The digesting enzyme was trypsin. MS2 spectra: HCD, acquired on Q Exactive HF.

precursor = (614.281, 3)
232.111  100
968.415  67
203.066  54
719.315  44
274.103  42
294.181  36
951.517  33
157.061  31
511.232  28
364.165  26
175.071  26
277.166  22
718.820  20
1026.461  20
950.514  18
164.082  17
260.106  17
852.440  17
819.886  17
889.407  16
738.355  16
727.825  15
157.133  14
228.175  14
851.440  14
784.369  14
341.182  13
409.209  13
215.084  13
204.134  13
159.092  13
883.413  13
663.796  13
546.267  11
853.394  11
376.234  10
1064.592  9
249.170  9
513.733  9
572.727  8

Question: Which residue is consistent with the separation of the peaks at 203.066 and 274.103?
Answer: The gap equals 71.037 and corresponds to alanine (A), which has a residue mass of 71.037.

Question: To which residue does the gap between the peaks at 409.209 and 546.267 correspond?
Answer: A difference of 137.058 is observed; it matches histidine (H), residue mass 137.059.

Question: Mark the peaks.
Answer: b2 203.066, y11-NH3++ 719.315, b3 274.103, y2 294.181, a2 175.071, y11-H2O++ 718.820, y8 1026.461, y13++ 819.886, y7 889.407, y11++ 727.825, y12++ 784.369, y3 409.209, immonium W 159.092, y10++ 663.796, y4 546.267, y8++ 513.733

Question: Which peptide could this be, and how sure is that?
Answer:
1) SDAIQNWHDEVHDFK (prob. 99%)